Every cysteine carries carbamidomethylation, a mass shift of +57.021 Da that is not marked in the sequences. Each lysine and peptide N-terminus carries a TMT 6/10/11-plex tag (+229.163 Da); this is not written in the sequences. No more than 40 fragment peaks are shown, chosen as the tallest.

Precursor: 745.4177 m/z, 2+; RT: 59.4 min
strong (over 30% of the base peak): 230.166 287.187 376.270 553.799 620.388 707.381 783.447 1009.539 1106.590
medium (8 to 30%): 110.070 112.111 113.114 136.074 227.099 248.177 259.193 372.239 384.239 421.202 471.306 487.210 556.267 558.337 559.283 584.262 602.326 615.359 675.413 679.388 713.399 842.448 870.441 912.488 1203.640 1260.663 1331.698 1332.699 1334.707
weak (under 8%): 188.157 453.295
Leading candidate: GPPPEYPFK - 0.99
Modified residues: only the fixed ones; Formula: C67[13C]8H110N12[15N]2O17; Monoisotopic mass: 1488.8382 Da; Intensity explained: 74%; Measured neutral mass: 1488.821 Da
Assigned peaks: imm Y 136.07, internal-PE 227.10, intact tag 230.17, a1 259.19, b1 287.19, y1 376.27, b2 384.24, internal-PPPE 421.20, a3 453.30, internal-PPEY 487.21, y7++ 553.80, internal-PPPEY 584.26, y8++ 602.33, y3 620.39, a5 679.39, b5 707.38, y4 783.45, a6 842.45, b6 870.44, y5 912.49, y6 1009.54, y7 1106.59, y8 1203.64

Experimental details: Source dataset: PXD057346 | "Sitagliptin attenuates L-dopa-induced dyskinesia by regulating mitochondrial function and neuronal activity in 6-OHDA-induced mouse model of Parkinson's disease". Source species: Mus musculus. Sample conditions: run type: fraction series; material: striatum; mixed conditions: vehicle + L-dopa and sitagliptin + L-dopa; fraction: fraction 01. The protease here was trypsin. Spectra from Orbitrap Exploris 240, fragmentation method HCD.